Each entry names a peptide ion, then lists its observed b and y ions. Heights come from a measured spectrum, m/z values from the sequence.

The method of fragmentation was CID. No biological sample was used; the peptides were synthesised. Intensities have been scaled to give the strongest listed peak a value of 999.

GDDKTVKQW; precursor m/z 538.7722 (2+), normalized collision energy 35
(173.056, 10)[b2] (205.097, 80)[y1] (288.083, 10)[b3] (333.156, 90)[y2] (395.235, 160)[y6(2+)] (416.178, 50)[b4] (436.727, 170)[b8(2+)] (452.748, 999)[y7(2+)] (461.251, 519)[y3] (510.261, 30)[y8(2+)]
(517.225, 120)[b5] (560.319, 90)[y4] (616.294, 170)[b6] (661.367, 190)[y5] (744.389, 220)[b7] (789.462, 20)[y6] (872.447, 100)[b8] (904.489, 20)[y7]

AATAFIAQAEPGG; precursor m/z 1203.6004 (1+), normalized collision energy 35
(558.252, 10)[y6] (575.319, 70)[b6] (629.289, 20)[y7] (646.356, 50)[b7] (742.373, 10)[y8] (774.414, 120)[b8] (845.452, 210)[b9] (974.494, 999)[b10] (1071.547, 40)[b11] (1128.568, 250)[b12]

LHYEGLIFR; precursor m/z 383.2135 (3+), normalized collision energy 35
(161.597, 20)[y2(2+)] (175.119, 20)[y1] (218.139, 629)[y3(2+)] (272.132, 20)[b4(2+)] (274.681, 60)[y4(2+)] (300.642, 20)[b5(2+)] (303.192, 30)[y5(2+)] (322.187, 939)[y2] (357.184, 839)[b6(2+)] (367.713, 10)[y6(2+)]
(414.214, 579)[b3] (435.271, 999)[y3] (449.245, 10)[y7(2+)] (487.261, 30)[b8(2+)] (543.256, 30)[b4] (548.355, 10)[y4] (600.278, 200)[b5] (605.377, 10)[y5] (713.362, 559)[b6]

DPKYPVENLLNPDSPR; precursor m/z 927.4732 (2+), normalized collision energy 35
(359.204, 20)[y3] (504.245, 10)[b4] (571.283, 30)[y5] (685.326, 10)[y6] (757.386, 30)[y13(2+)] (821.433, 40)[y14(2+)] (869.960, 999)[y15(2+)] (1283.663, 10)[b11] (1350.701, 70)[y12] (1380.716, 20)[b12]
(1495.743, 10)[b13] (1513.765, 20)[y13]

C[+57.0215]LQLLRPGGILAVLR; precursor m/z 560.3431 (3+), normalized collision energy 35
(229.658, 60)[y4(2+)] (274.122, 80)[b2] (288.203, 10)[y2] (387.271, 30)[y3] (392.729, 80)[b6(2+)] (402.181, 110)[b3] (448.290, 80)[y9(2+)] (458.309, 50)[y4] (469.766, 20)[b8(2+)] (498.276, 60)[b9(2+)]
(515.265, 80)[b4] (526.340, 150)[y10(2+)] (554.818, 310)[b10(2+)] (571.393, 40)[y5] (582.882, 180)[y11(2+)] (611.360, 40)[b11(2+)] (628.349, 40)[b5] (639.424, 430)[y12(2+)] (646.879, 30)[b12(2+)] (696.413, 20)[b13(2+)]
(703.454, 999)[y13(2+)] (759.996, 30)[y14(2+)] (784.450, 70)[b6] (895.572, 100)[y9]

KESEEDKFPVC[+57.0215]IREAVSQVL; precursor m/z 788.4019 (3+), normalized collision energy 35
(446.261, 23)[y4] (545.329, 23)[y5] (595.290, 23)[b10(2+)] (603.262, 11)[b5] (616.366, 11)[y6] (637.350, 11)[y11(2+)] (675.306, 91)[b11(2+)] (685.877, 23)[y12(2+)] (718.289, 57)[b6] (731.848, 79)[b12(2+)]
(759.411, 45)[y13(2+)] (809.898, 11)[b13(2+)] (823.458, 23)[y14(2+)] (846.384, 34)[b7] (874.420, 34)[b14(2+)] (880.972, 23)[y15(2+)] (901.510, 34)[y8] (909.938, 45)[b15(2+)] (945.493, 34)[y16(2+)] (959.472, 341)[b16(2+)]
(993.452, 57)[b8] (1002.988, 114)[b17(2+)] (1010.014, 11)[y17(2+)] (1014.594, 23)[y9] (1053.530, 79)[y18(2+)] (1067.018, 999)[b18(2+)] (1116.552, 227)[b19(2+)] (1118.052, 114)[y19(2+)] (1174.625, 11)[y10] (1370.746, 11)[y12]

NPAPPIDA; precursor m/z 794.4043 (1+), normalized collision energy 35
(415.219, 40)[y4] (512.271, 999)[y5] (583.309, 130)[y6] (590.330, 40)[b6] (680.361, 30)[y7] (705.357, 50)[b7]

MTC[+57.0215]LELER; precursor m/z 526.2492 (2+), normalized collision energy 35
(175.119, 50)[y1] (233.095, 210)[b2] (304.162, 100)[y2] (393.126, 120)[b3] (410.205, 370)[y6(2+)] (417.246, 230)[y3] (460.729, 190)[y7(2+)] (506.210, 120)[b4] (546.288, 390)[y4] (635.253, 90)[b5]
(659.372, 390)[y5] (748.337, 50)[b6] (819.403, 999)[y6] (877.379, 60)[b7] (920.451, 270)[y7]